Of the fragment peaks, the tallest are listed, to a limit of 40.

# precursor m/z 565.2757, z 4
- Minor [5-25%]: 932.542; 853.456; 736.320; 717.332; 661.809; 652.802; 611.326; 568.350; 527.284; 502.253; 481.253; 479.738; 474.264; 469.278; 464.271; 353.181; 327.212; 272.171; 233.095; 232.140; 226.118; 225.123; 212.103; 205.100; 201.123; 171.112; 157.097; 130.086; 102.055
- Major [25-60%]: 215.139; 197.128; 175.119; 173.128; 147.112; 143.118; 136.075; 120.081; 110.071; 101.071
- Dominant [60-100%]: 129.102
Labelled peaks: 102.06 immonium E, 110.07 immonium H, 136.08 immonium Y, 175.12 y1, 232.14 y2, 474.26 y4, 527.28 y9++, 611.33 y5, 736.32 b7, 853.46 y7
Match: KGEGYSNPNEGATVEIHLEGR selected as M+1, more likely than not / KGEGYSNPN(+0.98)EGATVEIHLEGR, less likely
Source protein: Peptidyl-prolyl cis-trans isomerase FKBP5 (FKBP5, Q13451); Location: 155-175; Species: Homo sapiens; Precursor neutral mass: 2257.074 Da (M+1 peak)

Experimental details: The sample analysed here came from Homo sapiens. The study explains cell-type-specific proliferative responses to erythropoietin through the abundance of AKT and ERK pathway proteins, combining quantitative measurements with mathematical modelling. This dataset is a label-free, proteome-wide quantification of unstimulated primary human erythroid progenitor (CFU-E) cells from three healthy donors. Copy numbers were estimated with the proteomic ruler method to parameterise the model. Enzyme used for proteolysis: trypsin. Fragmentation was carried out by HCD.